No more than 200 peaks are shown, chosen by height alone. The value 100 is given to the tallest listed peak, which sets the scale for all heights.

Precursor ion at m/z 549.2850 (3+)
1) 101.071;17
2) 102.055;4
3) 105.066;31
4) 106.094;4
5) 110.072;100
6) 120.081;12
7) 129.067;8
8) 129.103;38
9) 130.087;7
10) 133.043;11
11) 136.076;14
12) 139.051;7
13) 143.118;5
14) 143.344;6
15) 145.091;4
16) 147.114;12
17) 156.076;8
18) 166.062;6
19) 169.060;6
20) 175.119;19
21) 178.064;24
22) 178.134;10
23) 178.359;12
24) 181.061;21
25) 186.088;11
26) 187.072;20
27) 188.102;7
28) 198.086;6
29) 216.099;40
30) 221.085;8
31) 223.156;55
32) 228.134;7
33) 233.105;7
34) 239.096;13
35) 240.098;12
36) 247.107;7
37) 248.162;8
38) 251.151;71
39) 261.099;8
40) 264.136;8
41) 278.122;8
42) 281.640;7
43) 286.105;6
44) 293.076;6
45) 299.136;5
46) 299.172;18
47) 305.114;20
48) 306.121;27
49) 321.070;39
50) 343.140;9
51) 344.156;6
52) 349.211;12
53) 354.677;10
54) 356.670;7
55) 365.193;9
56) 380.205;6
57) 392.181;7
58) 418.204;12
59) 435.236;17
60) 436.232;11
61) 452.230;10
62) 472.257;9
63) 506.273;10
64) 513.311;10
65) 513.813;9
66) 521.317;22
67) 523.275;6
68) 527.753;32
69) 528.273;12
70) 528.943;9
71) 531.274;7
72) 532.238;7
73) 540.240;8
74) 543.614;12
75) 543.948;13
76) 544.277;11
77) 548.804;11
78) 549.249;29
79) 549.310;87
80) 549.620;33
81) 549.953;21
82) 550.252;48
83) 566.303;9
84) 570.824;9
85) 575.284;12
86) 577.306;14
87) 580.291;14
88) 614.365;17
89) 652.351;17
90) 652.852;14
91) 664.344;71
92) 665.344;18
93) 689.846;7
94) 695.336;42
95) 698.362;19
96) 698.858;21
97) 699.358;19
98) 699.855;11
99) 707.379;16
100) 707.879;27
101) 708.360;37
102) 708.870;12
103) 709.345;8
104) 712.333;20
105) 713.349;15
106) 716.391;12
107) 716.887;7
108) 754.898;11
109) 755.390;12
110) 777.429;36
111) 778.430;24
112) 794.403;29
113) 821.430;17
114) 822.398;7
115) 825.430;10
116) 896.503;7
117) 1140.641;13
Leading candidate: HLGGSQQLLHNKQEG - confident, 99%
Modifications: none; Calculated mass: 1644.8332 Da; Precursor error: -0.0 ppm; Explained intensity: 29%; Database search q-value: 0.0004; From protein: Semenogelin-1 (SEMG1, P04279); Protein positions: 99-113; Observed mass: 1644.833 Da; Termini: one end was not made by the enzyme
Fragment matches: 575.284 y5, 712.333 y6, 356.670 y6++, 825.430 y7, 698.362 y13++, 754.898 y14++, 251.151 b2, 365.193 b4, 452.230 b5, 580.291 b6, 708.360 b7, 354.677 b7++, 821.430 b8, 187.072 y2-H2O, 689.846 y13-NH3++, 281.640 b6-H2O++, 223.156 a2, 543.614 prec-NH3+++, 228.134 int(LGG), 344.156 int(SQQ), 380.205 int(HNK), 101.071 imm Q, 102.055 imm E, 110.072 imm H, 543.948 prec-NH3+++ M+1, 544.277 prec-NH3+++ M+2, 698.858 y13++ M+1, 699.358 y13++ M+2, 699.855 y13++ M+3

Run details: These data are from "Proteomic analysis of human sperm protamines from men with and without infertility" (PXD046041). Sample origin: Homo sapiens. Recorded for this sample: material: sperm; extract: acid-extracted protamines, gel bands of protamine 1 and 2. Protein cleavage by trypsin. Measured on Orbitrap Fusion Lumos.